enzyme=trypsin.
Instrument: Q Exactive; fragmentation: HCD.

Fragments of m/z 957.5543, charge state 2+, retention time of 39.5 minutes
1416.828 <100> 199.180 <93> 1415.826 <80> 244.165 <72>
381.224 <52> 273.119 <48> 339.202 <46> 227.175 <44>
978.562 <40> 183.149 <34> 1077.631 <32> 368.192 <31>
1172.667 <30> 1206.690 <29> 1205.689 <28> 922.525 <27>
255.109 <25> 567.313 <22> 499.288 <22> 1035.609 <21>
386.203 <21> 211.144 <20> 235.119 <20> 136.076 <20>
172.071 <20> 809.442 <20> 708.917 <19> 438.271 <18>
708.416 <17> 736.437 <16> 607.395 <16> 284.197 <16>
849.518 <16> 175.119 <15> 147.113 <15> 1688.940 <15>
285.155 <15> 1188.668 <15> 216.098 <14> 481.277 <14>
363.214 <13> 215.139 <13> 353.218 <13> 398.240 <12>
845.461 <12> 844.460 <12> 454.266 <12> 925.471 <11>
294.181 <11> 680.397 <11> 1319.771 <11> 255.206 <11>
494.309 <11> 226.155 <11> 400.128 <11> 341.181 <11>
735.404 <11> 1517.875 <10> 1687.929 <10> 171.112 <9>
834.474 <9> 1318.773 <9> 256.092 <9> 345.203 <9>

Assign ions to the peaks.
147.113 is y1 +K, 244.165 is y2 +P, 381.224 is y3 +H, 494.309 is y4 +L, 607.395 is y5 +L, 736.437 is y6 +E, 849.518 is y7 +I, 978.562 is y8 +E, 1077.631 is y9 +V, 1205.689 is y10 +Q, 1318.773 is y11 +I, 1415.826 is y12 +P, 708.416 is y12²⁺, 1687.929 is y15 +GNT, 227.175 is b2 +LI, 284.197 is b3 +G, 398.240 is b4 +N, 499.288 is b5 +T, 226.155 is y2-H2O, 363.214 is y3-H2O, 1188.668 is y10-NH3, 481.277 is b5-H2O, 199.180 is a2, 171.112 is internal IG, 172.071 is internal GN, 183.149 is internal PI-CO, 211.144 is internal PI, 216.098 is internal NT, 235.119 is internal HP, 255.109 is internal GNT-H2O, 273.119 is internal GNT, 285.155 is internal IGN, 339.202 is internal PIQ, 386.203 is internal IGNT, 438.271 is internal PIQV, 567.313 is internal PIQVE, 680.397 is internal PIQVEI, 708.917 is y12²⁺ M+1, 1206.690 is y10 M+1, 1319.771 is y11 M+1, 1416.828 is y12 M+1, 1688.940 is y15 M+1

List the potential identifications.
LIGNTPIQVEIELLHPK
Conf.: secure